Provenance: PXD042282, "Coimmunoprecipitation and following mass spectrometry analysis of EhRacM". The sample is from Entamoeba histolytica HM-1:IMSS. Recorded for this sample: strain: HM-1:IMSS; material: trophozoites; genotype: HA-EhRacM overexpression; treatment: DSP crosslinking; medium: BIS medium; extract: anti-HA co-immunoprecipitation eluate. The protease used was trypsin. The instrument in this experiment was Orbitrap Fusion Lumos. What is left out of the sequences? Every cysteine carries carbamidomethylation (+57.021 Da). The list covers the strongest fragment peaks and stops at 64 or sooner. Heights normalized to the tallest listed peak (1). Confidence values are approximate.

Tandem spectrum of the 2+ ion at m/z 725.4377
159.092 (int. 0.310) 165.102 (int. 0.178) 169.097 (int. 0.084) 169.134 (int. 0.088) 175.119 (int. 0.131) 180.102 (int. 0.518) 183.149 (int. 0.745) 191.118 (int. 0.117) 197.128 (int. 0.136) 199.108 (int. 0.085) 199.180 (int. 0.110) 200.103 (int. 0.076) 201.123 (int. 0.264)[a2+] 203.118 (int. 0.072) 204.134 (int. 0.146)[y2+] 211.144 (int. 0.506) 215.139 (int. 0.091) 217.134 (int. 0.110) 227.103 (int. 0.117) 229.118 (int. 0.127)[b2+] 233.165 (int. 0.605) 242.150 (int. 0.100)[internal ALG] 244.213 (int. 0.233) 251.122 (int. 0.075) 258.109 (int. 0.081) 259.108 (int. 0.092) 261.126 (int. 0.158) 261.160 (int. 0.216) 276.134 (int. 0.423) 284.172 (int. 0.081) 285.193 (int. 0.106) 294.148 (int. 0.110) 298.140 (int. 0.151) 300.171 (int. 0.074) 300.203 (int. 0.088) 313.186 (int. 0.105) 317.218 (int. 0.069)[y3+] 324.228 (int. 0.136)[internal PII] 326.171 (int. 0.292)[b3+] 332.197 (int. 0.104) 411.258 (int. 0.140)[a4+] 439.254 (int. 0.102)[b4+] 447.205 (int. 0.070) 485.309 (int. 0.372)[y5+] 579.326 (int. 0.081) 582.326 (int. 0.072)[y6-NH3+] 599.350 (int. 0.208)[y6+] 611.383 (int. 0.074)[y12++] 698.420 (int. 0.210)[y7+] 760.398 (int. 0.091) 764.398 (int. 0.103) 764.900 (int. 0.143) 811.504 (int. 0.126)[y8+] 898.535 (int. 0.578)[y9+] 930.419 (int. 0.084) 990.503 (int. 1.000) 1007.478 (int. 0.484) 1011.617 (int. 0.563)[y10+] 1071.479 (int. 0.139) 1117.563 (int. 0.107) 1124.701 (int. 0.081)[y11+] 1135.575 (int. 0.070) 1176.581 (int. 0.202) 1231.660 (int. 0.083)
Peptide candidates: {"LDPIISLVNPALGK": "99%"}
Precursor mass error: +0.4 ppm; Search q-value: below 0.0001; From protein: TBC/Rab GTPase activating domain containing protein (EHI_121850, C4M5D1); Position in protein: 418-431; Protein's organism: Entamoeba histolytica; Order not fixed by the main ion series: L1-D2, P10-A11, G13-K14